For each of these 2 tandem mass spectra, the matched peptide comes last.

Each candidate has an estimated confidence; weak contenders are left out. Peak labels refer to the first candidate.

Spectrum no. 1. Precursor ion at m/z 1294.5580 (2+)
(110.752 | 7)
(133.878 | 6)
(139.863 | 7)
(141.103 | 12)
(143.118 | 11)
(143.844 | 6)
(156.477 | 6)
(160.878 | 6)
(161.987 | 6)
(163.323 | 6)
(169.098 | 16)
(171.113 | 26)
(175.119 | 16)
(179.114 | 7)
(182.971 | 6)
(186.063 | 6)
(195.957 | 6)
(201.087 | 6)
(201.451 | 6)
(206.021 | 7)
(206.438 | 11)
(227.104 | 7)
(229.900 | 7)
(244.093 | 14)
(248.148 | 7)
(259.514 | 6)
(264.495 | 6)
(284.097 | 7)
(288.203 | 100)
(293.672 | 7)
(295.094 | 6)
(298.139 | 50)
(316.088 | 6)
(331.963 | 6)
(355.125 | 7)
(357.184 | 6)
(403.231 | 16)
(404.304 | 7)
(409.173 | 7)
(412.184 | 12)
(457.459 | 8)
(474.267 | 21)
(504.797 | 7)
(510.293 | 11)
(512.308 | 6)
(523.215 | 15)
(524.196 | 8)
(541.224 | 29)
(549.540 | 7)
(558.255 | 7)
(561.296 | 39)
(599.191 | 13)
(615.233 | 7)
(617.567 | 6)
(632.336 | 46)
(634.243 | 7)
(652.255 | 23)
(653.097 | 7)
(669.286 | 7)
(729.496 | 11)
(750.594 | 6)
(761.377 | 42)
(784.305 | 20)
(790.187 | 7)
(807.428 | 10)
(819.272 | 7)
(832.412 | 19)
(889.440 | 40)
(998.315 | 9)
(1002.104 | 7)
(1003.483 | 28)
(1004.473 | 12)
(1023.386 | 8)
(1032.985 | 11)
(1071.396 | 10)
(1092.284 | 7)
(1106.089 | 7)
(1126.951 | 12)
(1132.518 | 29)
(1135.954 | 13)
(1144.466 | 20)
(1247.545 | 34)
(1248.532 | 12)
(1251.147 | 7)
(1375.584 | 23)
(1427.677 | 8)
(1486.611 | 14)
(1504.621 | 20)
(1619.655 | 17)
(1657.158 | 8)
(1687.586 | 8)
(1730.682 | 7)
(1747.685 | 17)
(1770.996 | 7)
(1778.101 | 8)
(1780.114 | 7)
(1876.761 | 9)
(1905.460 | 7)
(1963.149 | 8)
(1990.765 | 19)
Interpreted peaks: y1 +R (175.119), y2 +L (288.203), y3 +D (403.231), y4 +A (474.267), y5 +S (561.296), y6 +A (632.336), y7 +E (761.377), y8 +A (832.412), y9 +G (889.440), y10 +N (1003.483), y11 +E (1132.518), y12 +D (1247.545), y13 +Q (1375.584), y14 +E (1504.621), y15 +D (1619.655), y17 +EQ (1876.761), y21 2+ (1144.466), b2 +VA (171.113), y14-H2O (1486.611), y16-NH3 (1730.682), y21-NH3 2+ (1135.954), a2 (143.118), internal-PA-CO (141.103), internal-PA (169.098), internal-AE (201.087), internal-EP (227.104), internal-EN (244.093), internal-AEP (298.139), internal-PAEN (412.184), internal-PAENE (541.224), internal-PAENEQ (669.286)
Putative IDs:
#1 VAEPAENEQDEQDENGAEASADLR as its M+1 isotope (confidence 90%)
Elemental formula: C102H159N31O48; Intensity explained: 56%; Backbone bonds with an ion: 18 of 23; Protein: Moesin (MSN, P26038)

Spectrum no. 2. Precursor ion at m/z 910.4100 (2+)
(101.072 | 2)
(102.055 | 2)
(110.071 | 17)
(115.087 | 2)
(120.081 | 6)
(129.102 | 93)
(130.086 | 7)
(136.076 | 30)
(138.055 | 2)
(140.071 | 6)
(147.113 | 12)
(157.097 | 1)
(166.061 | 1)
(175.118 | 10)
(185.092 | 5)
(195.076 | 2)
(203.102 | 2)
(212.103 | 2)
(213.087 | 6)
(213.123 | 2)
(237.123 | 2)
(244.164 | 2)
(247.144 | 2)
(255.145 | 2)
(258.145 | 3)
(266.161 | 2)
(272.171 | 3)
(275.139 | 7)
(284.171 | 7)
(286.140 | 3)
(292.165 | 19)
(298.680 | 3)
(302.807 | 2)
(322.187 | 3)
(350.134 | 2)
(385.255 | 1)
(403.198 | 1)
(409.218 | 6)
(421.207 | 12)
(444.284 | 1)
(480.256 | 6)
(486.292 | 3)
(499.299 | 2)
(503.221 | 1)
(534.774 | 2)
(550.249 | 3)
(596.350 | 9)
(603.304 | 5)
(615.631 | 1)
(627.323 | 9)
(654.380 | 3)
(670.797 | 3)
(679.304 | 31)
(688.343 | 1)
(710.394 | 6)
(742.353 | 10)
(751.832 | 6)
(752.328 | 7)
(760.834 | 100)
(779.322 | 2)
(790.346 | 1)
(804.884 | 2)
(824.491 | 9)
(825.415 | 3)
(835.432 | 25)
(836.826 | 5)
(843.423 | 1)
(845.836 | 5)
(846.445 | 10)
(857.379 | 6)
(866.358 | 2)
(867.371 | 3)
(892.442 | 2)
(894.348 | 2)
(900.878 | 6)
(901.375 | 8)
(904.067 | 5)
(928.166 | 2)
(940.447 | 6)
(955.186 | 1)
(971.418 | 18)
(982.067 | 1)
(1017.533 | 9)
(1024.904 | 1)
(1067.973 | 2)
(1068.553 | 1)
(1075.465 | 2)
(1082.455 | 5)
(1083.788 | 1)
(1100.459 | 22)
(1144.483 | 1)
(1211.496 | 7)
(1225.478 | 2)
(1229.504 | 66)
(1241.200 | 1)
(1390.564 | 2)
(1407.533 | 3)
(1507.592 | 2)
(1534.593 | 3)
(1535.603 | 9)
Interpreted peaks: y1 +R (175.118), y2 +F (322.187), y3 +S (409.218), y4 +A (480.256), y5 +F (627.323), y6 +D (742.353), y7 +D (857.379), y8 +N (971.418), y9 +E (1100.459), y10 +E (1229.504), y11 2+ +K (679.304), y12 2+ +Y (760.834), y9-H2O (1082.455), y10-H2O (1211.496), y12-H2O 2+ (751.832), y12-NH3 2+ (752.328), internal-KE (258.145), internal-KY (292.165), internal-YKE-H2O (403.198), internal-YKE (421.207), internal-YKEE (550.249), imm E (102.055), imm F (120.081), imm Y (136.076)
Putative IDs:
#1 (ac)-EKYKEENDDFASFR (confidence 98%)
Elemental formula: C80H114N20O29; Error: -0.3 ppm; Intensity explained: 51%; Backbone bonds with an ion: 12 of 13; Protein: Histidine-rich glycoprotein (HRG, P04196)

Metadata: Sample organism: Homo sapiens. Peptides were fragmented with HCD.